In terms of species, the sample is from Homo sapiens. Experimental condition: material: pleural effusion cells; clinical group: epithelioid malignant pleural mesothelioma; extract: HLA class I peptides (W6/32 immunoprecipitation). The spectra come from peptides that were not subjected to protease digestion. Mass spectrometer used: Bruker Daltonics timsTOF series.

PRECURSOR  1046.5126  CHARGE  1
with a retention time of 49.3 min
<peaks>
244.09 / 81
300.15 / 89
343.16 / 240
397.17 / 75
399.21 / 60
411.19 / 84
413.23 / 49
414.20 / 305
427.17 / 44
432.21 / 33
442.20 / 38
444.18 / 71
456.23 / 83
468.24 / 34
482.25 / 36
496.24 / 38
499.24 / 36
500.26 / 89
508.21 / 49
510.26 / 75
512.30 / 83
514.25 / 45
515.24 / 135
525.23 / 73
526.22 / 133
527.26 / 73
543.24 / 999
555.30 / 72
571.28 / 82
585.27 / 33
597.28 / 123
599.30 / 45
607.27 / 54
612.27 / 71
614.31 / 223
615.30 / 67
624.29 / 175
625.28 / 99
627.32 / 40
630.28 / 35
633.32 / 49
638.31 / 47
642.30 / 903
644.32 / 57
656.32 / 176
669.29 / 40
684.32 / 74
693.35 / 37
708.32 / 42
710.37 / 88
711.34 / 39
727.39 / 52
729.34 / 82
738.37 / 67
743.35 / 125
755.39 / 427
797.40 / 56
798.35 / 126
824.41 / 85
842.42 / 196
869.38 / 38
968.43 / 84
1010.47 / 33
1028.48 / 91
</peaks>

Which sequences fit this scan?
DQVAEVLSW
Confidence in the match: 0.99
Also possible: none close

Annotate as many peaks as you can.
244.09 = b2, 300.15 = int(VAE), 343.16 = b3, 397.17 = b4-NH3, 399.21 = int(VAEV), 413.23 = int(AEVL), 414.20 = b4, 515.24 = a5, 525.23 = b5-H2O, 526.22 = b5-NH3, 543.24 = b5, 614.31 = a6, 615.30 = y5-H2O, 624.29 = b6-H2O, 625.28 = b6-NH3, 633.32 = y5, 642.30 = b6, 727.39 = a7, 738.37 = b7-NH3, 755.39 = b7, 824.41 = b8-H2O, 842.42 = b8, 1028.48 = prec-H2O

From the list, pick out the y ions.
y5.